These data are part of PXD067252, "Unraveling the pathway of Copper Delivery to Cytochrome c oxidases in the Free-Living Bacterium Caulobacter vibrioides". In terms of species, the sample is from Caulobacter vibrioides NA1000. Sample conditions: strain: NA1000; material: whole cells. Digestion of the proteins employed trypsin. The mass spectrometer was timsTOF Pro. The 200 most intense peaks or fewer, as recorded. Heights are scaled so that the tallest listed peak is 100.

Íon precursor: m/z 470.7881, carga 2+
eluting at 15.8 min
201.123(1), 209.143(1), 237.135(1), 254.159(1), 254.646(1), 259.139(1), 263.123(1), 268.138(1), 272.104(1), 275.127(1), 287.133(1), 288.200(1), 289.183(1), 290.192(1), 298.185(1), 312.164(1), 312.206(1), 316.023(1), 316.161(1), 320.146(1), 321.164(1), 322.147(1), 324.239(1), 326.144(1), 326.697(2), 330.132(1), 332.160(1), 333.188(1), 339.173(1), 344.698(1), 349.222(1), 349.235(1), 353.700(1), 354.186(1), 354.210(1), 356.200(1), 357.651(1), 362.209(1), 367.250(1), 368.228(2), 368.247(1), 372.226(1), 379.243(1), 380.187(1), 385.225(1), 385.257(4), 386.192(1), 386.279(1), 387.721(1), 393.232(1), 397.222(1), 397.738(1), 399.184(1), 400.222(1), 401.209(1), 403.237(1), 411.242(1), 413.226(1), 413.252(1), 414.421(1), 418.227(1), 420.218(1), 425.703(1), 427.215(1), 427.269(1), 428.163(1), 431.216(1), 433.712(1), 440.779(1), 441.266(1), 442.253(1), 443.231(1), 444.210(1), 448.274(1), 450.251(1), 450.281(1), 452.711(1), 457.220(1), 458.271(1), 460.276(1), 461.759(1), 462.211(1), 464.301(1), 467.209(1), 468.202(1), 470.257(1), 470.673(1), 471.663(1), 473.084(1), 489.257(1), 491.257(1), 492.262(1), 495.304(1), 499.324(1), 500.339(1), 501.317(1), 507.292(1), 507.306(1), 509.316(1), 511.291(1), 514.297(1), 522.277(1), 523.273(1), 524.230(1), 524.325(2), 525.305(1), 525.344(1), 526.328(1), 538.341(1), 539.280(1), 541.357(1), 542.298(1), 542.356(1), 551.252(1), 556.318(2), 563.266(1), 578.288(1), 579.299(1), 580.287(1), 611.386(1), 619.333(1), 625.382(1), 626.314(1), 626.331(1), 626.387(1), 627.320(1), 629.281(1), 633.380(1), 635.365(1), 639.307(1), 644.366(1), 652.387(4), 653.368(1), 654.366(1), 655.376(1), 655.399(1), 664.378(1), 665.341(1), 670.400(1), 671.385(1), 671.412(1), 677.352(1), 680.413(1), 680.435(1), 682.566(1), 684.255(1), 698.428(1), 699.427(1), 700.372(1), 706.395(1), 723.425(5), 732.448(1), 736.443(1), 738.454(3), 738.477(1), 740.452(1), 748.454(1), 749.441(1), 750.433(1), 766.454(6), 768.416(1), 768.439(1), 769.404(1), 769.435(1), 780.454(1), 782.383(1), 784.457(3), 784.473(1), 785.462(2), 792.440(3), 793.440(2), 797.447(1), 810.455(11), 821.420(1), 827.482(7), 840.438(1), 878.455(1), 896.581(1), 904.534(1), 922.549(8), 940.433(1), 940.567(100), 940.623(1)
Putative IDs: {"ISAQRPLR": "99%"}
Mods: none
Formula: C40H73N15O11
Monoisotopic mass: 939.5614 Da
Precursor mass error: +0.3 ppm
Taxon: Caulobacter vibrioides
Observed mass: 939.562 Da
Fragment assignments:
ion	m/z
p	940.567
y7-NH3	810.455
y7	827.482
b7	766.454
y6-NH3	723.425
y3	385.257
y5-NH3	652.387
y4-NH3	524.325
y3-NH3	368.228
b5	556.318
y5-NH3^2	326.697
y6	740.452
internal-SAQ	287.133
b6-H2O	635.365
b6	653.368
internal-AQR	356.200
y4	541.357
y2	288.200
b6 isotope	654.366
b2	201.123
y4 isotope	542.356
a4	372.226
internal-QRPL	495.304
b4	400.222